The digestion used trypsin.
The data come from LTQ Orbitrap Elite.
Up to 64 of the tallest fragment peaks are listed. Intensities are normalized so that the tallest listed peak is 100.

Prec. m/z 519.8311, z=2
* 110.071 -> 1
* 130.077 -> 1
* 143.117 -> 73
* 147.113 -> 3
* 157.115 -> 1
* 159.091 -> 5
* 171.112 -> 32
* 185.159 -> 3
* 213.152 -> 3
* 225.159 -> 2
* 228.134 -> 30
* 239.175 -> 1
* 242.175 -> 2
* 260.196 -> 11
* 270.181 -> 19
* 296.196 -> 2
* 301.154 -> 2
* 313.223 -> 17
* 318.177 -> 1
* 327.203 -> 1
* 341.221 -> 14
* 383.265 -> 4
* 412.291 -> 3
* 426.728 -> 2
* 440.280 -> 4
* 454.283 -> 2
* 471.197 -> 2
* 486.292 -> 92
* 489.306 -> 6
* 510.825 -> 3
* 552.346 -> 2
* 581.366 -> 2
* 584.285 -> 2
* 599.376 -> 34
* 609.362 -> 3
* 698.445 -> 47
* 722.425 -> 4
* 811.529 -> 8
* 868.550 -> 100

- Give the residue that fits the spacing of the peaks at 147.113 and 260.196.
  Gap: 113.083 | Match: leucine or isoleucine (L/I) | Residue mass: 113.084

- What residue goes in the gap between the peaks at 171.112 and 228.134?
  The gap is 57.022, which matches glycine (G), residue mass 57.021.

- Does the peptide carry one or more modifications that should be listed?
  Negative.

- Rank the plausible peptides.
  AVGLVIPEIK (0.99)

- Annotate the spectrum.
  y1 147.113; y2 260.196; y4 486.292; y5 599.376; y6 698.445; y7 811.529; y8 868.550; b2 171.112; b3 228.134; b4 341.221; y5-18 581.366; a2 143.117; a4 313.223; prec-18(2+) 510.825; int. VGL 270.181; int. GLVI 383.265

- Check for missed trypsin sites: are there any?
  The peptide contains none.

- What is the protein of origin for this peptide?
  glyceraldehyde-3-phosphate dehydrogenase (phosphorylating) (POCTA_138.1.T0430103, A0A8S1UHW9, Paramecium octaurelia), residues 220 to 229 (shared; other genes: 3).

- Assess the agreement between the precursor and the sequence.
  We calculate m/z 519.8315, so the error is -0.8 ppm.

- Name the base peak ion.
  The ion y8 accounts for m/z 868.550: the last 8 residues (GLVIPEIK), charge 1+.